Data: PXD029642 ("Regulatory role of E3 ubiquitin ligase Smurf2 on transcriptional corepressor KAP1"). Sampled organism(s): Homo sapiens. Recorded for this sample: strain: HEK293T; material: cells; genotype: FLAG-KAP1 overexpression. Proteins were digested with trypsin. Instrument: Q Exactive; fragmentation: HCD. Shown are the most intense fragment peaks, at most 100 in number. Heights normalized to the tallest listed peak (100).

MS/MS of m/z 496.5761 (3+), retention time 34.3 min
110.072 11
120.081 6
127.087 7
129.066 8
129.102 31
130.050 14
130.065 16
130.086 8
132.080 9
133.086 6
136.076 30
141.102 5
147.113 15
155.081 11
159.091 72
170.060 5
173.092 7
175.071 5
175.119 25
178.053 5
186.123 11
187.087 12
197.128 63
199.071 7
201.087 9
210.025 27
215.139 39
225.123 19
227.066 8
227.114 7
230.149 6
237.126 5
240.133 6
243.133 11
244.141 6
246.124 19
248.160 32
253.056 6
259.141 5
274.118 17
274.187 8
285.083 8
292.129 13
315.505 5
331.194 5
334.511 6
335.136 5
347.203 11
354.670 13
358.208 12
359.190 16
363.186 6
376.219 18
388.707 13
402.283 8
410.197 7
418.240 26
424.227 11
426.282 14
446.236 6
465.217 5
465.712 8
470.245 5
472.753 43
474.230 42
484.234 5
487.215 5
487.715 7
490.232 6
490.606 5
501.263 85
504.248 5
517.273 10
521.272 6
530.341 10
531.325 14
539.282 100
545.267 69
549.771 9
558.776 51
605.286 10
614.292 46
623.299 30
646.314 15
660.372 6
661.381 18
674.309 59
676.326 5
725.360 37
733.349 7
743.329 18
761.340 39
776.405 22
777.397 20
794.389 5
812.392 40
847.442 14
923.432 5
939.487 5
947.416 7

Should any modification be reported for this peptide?
No.

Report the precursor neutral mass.
(m/z − 1.00728) × 3 = 1486.706 Da.

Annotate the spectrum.
175.119 y1, 215.139 a2, 225.123 b2-H2O, 243.133 b2, 274.187 y2, 331.194 y5^2+, 388.707 y6^2+, 402.283 y3, 424.227 y7^2+, 472.753 y8^2+, 501.263 y9^2+, 530.341 y4, 549.771 y10-H2O^2+, 558.776 y10^2+, 614.292 y11-H2O^2+, 623.299 y11^2+, 661.381 y5, 776.405 y6, 847.442 y7

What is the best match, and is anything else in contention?
ELEDGPADMQKVR (99%)

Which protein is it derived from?
Pogo transposable element with KRAB domain (POGK, Q9P215), residues 25 to 37.

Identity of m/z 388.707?
Peak at m/z 388.707, assigned y6^2+: the last 6 residues (DMQKVR), charge 2+.

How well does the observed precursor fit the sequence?
m/z calculated: 496.5768. Resulting error: -1.4 ppm.

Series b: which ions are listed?
b2.